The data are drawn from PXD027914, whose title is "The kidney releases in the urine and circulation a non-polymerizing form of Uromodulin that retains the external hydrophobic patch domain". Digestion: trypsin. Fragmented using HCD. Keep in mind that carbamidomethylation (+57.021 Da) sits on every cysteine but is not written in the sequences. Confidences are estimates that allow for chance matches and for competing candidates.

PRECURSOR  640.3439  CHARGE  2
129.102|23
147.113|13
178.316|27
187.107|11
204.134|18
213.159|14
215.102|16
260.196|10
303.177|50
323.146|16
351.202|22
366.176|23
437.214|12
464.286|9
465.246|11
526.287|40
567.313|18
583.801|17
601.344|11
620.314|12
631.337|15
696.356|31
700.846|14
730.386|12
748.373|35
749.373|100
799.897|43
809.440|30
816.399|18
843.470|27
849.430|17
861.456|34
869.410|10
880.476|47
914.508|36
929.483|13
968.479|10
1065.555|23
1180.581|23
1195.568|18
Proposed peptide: LDHALEHLFGK
Confidence: 99%
Alternatives: none found
Chemical formula: C59H90N16O16; Precursor mass error: +0.9 ppm; Backbone bonds with an ion: 10 of 10; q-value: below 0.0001; Precursor neutral mass: 1278.673 Da; Order not fixed by the main ion series: none
Peak labels: 129.102 [y1-H2O]; 147.113 [y1]; 187.107 [y2-NH3]; 204.134 [y2]; 351.202 [y3]; 366.176 [b3]; 437.214 [b4]; 464.286 [y4]; 465.246 [b8²⁺]; 526.287 [y9²⁺]; 583.801 [y10²⁺]; 601.344 [y5]; 631.337 [prec-H2O²⁺]; 730.386 [y6]; 816.399 [b7]; 843.470 [y7]; 914.508 [y8]; 929.483 [b8]
Probable second peptide in the scan: NAHPSLQLVTPGIRPTGSAQDDQR/4 at m/z 640.33, with 303.177 [y2]; 323.146 [b3]; 620.314 [b6]; 748.373 [b7]; 861.456 [b8]